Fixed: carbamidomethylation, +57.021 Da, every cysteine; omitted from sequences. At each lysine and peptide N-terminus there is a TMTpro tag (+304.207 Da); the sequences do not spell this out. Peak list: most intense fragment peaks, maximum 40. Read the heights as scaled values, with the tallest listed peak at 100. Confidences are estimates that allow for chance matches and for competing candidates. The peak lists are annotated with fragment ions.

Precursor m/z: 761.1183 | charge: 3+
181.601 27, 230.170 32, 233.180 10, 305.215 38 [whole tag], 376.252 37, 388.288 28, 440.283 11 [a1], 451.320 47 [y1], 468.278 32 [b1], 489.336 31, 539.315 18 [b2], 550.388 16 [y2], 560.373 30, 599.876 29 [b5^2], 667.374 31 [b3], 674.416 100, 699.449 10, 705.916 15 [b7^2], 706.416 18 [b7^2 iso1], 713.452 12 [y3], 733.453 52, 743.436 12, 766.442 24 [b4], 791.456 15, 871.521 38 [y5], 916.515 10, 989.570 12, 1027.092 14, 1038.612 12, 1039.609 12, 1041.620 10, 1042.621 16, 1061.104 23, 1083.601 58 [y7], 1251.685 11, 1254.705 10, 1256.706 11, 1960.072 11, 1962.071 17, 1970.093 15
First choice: YAQVKPDGTYVK (0.99)
Share of listed intensity explained: 41%
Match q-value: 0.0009
Measured neutral mass: 2280.333 Da
Residues the ladder does not order: P6-D7, G8-T9

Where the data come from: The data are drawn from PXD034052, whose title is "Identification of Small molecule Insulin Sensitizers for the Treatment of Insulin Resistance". Organism of origin: Mus musculus. The enzyme used for digestion was trypsin. Measured on Orbitrap Eclipse (HCD).